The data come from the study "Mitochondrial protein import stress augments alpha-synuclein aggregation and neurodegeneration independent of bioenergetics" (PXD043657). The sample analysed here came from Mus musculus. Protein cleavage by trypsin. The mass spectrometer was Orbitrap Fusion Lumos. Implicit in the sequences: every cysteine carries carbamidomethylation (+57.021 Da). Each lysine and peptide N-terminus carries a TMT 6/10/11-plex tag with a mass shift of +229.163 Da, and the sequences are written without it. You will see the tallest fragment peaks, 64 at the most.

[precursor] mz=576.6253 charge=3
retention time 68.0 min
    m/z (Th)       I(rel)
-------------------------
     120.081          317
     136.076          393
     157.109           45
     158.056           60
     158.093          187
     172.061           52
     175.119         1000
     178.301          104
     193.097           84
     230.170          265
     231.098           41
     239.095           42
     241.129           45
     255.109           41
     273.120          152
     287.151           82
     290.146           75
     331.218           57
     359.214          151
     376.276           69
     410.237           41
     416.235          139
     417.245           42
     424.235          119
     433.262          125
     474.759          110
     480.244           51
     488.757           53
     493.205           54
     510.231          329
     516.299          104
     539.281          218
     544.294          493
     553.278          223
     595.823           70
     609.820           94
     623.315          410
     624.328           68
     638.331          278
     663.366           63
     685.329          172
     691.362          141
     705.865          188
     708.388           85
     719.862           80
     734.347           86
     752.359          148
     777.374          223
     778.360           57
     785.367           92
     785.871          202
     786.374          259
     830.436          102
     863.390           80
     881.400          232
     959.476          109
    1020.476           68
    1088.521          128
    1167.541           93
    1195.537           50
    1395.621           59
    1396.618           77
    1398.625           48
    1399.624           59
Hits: {"EGQFREELGYDR": 0.99}
Modifications: only the fixed ones
Monoisotopic mass: 1726.8478 Da
Precursor error: +3.7 ppm
Matched intensity: 73%
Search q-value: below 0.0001
Protein: Membrane protein MLC1 (Mlc1, Q8VHK5)
Protein positions: 4-15
Protein's organism: Mus musculus
Neutral mass: 1726.854 Da
Annotation: 120.081: F immonium, 136.076: Y immonium, 157.109: y1-H2O, 158.093: y1-NH3, 175.119: y1, 230.170: cleaved tag, 273.120: y2-NH3, 290.146: y2, 331.218: a1, 359.214: b1, 416.235: b2, 424.235: b5^2+, 480.244: b6-NH3^2+, 488.757: b6^2+, 493.205: y4-NH3, 510.231: y4, 516.299: a3, 544.294: b3, 553.278: b7^2+, 609.820: b8^2+, 623.315: y5, 638.331: b9^2+, 663.366: a4, 685.329: y11^2+, 691.362: b4, 719.862: b10^2+, 734.347: y6-H2O, 752.359: y6, 777.374: b11^2+, 830.436: b5-NH3, 863.390: y7-H2O, 881.400: y7, 959.476: b6-NH3, 1020.476: y8-NH3, 1088.521: b7-NH3, 1167.541: y9-NH3